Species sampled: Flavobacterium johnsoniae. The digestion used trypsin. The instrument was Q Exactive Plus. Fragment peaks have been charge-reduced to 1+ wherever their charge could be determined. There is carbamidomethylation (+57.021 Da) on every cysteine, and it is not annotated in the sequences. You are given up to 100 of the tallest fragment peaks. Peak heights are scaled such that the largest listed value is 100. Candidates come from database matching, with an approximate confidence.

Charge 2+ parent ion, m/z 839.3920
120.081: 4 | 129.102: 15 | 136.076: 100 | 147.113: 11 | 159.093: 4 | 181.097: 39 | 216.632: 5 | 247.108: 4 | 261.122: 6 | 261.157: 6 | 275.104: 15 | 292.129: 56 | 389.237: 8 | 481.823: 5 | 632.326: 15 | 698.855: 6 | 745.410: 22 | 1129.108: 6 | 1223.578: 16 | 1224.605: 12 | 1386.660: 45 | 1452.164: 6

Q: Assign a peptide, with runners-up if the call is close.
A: YQYSNNYLENLEK, probability 0.99

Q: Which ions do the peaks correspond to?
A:
- 136.076: imm. Y
- 292.129: b2
- 1386.660: y11
- 745.410: y6
- 632.326: y5
- 129.102: y1-H2O
- 275.104: b2-NH3
- 147.113: y1
- 389.237: y3

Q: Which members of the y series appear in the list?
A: y1, y3, y5, y6 and y11.

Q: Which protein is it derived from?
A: Antitoxin component YwqK of the YwqJK toxin-antitoxin module (BKM63_04965, A0A1J7BY63), residues 558 to 570 (shared; other genes: 1).

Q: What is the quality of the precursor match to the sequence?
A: Compared with the calculated m/z (839.3914), the error amounts to +0.7 ppm.

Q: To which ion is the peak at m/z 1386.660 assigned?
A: m/z 1386.660 represents y11, namely the last 11 residues (YSNNYLENLEK), charge 1+.